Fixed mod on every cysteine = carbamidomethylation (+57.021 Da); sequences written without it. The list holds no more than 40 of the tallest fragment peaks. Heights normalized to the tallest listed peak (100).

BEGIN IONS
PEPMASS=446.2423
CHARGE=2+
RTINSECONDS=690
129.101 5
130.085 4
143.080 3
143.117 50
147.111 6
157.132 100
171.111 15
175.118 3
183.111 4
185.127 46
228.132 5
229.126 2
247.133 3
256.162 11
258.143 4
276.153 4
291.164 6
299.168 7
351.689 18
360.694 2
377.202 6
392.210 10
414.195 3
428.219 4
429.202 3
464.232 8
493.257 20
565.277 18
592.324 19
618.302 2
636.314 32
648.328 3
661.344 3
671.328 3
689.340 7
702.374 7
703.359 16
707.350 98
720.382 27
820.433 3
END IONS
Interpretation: ALAATSTEK (firm, 99%)
Elemental formula: C37H66N10O15
Calculated monoisotopic mass: 890.4709 Da
Mass error: -1.0 ppm
Bonds covered: 8 of 8
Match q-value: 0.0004
Assigned peaks: 157.13 -> a2 | 707.35 -> y7 | 185.13 -> b2 | 636.31 -> y6 | 565.28 -> y5 | 256.16 -> b3 | 464.23 -> y4 | 689.34 -> y7-H2O | 377.20 -> y3 | 147.11 -> y1 | 129.10 -> y1-H2O | 130.09 -> y1-NH3 | 276.15 -> y2 | 258.14 -> y2-H2O | 143.08 -> int AA | 820.43 -> y8 | 618.30 -> y6-H2O
Apparently also in the isolation window: AVQVTTGSK [z=2] - 171.11 -> b2 | 291.16 -> y3 | 299.17 -> b3 | 392.21 -> y4 | 493.26 -> y5 | 592.32 -> y6 | 720.38 -> y7

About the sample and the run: Protein digestion was performed with trypsin. Measured on Orbitrap Exploris 480 (HCD).